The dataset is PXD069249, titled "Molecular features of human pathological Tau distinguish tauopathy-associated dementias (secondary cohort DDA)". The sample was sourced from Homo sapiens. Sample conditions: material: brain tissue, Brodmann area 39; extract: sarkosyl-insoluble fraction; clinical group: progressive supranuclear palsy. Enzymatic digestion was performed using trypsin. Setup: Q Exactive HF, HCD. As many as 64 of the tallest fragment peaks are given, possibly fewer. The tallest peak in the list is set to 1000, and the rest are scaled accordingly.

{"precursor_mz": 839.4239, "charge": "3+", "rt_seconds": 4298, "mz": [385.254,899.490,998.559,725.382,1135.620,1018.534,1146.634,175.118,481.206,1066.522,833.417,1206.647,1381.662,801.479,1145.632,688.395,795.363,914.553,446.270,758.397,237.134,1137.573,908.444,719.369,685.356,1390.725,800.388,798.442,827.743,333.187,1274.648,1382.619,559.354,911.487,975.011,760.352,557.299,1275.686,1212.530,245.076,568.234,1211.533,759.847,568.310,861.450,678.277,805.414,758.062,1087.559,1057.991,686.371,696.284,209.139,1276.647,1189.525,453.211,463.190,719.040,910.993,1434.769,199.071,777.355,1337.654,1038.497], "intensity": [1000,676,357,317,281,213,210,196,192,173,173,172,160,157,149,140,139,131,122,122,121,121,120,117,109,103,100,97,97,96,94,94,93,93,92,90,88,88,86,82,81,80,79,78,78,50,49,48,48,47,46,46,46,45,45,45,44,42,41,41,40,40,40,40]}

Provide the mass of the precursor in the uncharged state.
2515.250 Da, i.e. (m/z − 1.00728) × 3.

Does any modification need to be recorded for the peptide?
Yes, the peptide is modified: propionamide on C9.

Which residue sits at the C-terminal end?
Arginine, written R.

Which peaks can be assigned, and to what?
{"175.12": "y(1)", "385.25": "y(3)", "557.30": "y(5)", "685.36": "y(6)", "798.44": "y(7)", "899.49": "y(8)", "998.56": "y(9)", "1135.62": "y(10)", "568.31": "y(10)++", "1206.65": "y(11)", "1434.77": "y(13)", "861.45": "y(15)++", "910.99": "y(16)++", "975.01": "y(17)++", "1018.53": "y(18)++", "758.06": "y(20)+++", "245.08": "b(2)", "481.21": "b(4)", "568.23": "b(5)", "696.28": "b(6)", "795.36": "b(7)", "908.44": "b(8)", "1211.53": "b(10)", "1381.66": "b(12)", "759.85": "b(13)++", "1066.52": "b(19)++", "463.19": "b(4)-H2O", "678.28": "b(6)-H2O", "777.36": "b(7)-H2O", "800.39": "b(14)-H2O++", "1057.99": "b(19)-NH3++", "453.21": "a(4)", "833.42": "precursor-H2O+++", "209.14": "internal-VH-CO", "237.13": "internal-VH", "758.40": "y(20)+++ isotope", "760.35": "b(13)++ isotope", "1212.53": "b(10) isotope"}

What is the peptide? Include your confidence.
1) EDVHSQVIC(pam)EVAHVTLQGDPLR | 99%